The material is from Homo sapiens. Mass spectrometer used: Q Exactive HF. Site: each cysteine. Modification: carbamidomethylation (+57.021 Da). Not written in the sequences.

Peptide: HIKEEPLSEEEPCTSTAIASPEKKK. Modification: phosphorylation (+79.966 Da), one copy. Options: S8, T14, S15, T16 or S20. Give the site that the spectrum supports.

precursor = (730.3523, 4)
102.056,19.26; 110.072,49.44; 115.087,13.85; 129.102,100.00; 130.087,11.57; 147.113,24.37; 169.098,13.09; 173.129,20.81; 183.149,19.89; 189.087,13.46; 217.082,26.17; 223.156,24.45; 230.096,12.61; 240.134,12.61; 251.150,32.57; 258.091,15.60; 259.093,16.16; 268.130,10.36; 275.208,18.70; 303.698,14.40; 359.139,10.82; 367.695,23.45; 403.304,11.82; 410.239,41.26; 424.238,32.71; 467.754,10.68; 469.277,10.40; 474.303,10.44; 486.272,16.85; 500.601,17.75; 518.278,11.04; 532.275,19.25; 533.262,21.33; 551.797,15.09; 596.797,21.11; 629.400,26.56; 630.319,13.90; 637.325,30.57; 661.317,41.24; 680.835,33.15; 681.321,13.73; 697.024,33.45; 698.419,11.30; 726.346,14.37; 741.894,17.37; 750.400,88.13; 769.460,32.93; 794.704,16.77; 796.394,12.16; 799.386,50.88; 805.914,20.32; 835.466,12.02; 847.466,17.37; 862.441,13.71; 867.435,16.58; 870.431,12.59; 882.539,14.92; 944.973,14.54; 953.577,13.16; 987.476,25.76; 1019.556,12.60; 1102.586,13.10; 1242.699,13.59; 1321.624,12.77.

y6 at 796.394 and y7 at 867.435: consistent with S20, not with T16. Putting the modification on S20 matches y6 at 796.394 and y7 at 867.435; putting it on S15 does not. The modification must be on S20, not on T14, to fit y6 at 796.394 and y7 at 867.435. The position is S20, as in HIKEEPLSEEEPCTSTAIAS(ph)PEKKK.

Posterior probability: 0.99
Peak annotations: 129.102 -> y1-H2O, 750.400 -> y14-H3PO4^2, 799.386 -> y14^2, 110.072 -> imm(H), 661.317 -> b11^2, 769.460 -> y7-H3PO4, 424.238 -> b7^2, 251.150 -> b2, 637.325 -> b5, 629.400 -> y5, 217.082 -> int SE, 987.476 -> y18-H3PO4^2, 223.156 -> a2, 147.113 -> y1, 367.695 -> b6^2, 533.262 -> y14^3, 596.797 -> b10^2, 102.056 -> imm(E), 532.275 -> b9^2, 275.208 -> y2, 847.466 -> b7, 867.435 -> y7, 259.093 -> int EE, 258.091 -> int PC, 882.539 -> y8-H3PO4, 1242.699 -> y12-H3PO4, 189.087 -> int TS, 953.577 -> y9-H3PO4, 1321.624 -> b11, 230.096 -> int PC-CO, 796.394 -> y6, 403.304 -> y3, 130.087 -> y1-NH3, 698.419 -> y6-H3PO4, 359.139 -> int PCT, 467.754 -> b8^2